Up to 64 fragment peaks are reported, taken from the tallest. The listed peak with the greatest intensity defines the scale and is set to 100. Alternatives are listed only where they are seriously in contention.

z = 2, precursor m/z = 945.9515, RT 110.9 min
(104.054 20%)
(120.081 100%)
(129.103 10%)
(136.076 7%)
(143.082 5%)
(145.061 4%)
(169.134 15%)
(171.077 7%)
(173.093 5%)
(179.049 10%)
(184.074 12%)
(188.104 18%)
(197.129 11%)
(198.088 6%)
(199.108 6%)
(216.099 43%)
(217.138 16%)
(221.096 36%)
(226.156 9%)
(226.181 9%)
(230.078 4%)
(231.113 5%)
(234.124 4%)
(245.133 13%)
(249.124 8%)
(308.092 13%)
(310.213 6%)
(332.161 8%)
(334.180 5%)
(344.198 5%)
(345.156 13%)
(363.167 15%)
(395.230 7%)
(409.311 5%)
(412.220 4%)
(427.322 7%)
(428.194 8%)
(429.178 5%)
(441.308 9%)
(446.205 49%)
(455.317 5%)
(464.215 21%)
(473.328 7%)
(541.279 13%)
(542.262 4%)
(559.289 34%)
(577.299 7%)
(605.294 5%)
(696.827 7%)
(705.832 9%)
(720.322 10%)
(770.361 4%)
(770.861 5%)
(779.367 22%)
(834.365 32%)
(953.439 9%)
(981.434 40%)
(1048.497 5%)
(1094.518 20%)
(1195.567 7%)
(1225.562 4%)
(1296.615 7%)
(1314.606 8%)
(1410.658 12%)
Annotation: 104.054 Imm-M | 120.081 Imm-F | 136.076 Imm-Y | 188.104 a2 | 198.088 b2-H2O | 216.099 b2 | 217.138 internal-LM-CO | 221.096 y2 | 226.156 internal-PK | 230.078 internal-DN | 231.113 internal-TF-H2O | 245.133 internal-LM | 249.124 internal-TF | 334.180 y3 | 345.156 b3-H2O | 363.167 b3 | 446.205 b4-H2O | 464.215 b4 | 559.289 b5-H2O | 577.299 b5 | 605.294 internal-PKTDY | 696.827 b12-H2O++ | 705.832 b12++ | 720.322 internal-PKTDYD | 770.361 b13-H2O++ | 770.861 b13-H2O++ isotope | 779.367 b13++ | 1296.615 b11 | 1314.606 y11 | 1410.658 b12
Interpretation: NTFTIPKTDYDNFLMA, 0.99
Chemical formula: C86H127N19O27S; Explained intensity: 62%; Order taken from the database: N1-T2, P6-D11, M15-A16

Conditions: This sample is of Mus musculus origin. Sample details: material: liver; strain: C57BL/KS; genotype: Lepr db/+; health: lean control; time: age 15 weeks. Enzyme: none (no digestion step). Which fragmentation method? HCD.